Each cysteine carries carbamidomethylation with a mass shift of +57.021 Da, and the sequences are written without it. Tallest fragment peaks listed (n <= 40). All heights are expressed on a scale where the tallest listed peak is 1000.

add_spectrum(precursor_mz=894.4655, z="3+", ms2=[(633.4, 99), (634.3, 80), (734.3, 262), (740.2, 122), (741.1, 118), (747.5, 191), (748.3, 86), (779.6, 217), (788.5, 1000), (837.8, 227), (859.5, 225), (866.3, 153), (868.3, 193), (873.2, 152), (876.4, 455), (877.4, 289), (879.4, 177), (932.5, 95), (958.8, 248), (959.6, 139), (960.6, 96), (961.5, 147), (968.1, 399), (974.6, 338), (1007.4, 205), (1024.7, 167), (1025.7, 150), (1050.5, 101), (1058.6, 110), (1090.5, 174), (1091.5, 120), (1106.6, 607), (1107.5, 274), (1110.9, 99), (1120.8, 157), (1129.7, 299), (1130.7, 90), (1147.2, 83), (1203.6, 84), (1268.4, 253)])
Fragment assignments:
788.5	y13(2+)
1106.6	b9
876.4	b7
968.1	y16(2+)
974.6	b16(2+)
1129.7	y19(2+)
877.4	b7 isotope
1107.5	b9 isotope
734.3	y6
1268.4	b21(2+)
837.8	y14(2+)
1007.4	b8
747.5	b6
1090.5	y9
1024.7	y17(2+)
961.5	y8
740.2	b12(2+) or y12(2+)
1091.5	y9 isotope
633.4	y5
748.3	b6 isotope
1203.6	y10 or b10
1147.2	b19(2+)
Rank 1: YFLPIIEMVPQFLENLTDEELK - 99%
Modifications: none
Elemental formula: C126H193N25O37S
Precursor mass error: +1.4 ppm
Share of listed intensity explained: 69%
Bond coverage: 12 of 21
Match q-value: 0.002
From protein: Ubiquitin carboxyl-terminal hydrolase 9X (USP9X, Q93008)
Position in protein: 274-295
Organism: Homo sapiens

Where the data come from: The sample was taken from Homo sapiens. Proteins were digested with trypsin. The experiment used LTQ Orbitrap Velos as its mass spectrometer. Fragment tolerance: 0.5 m/z.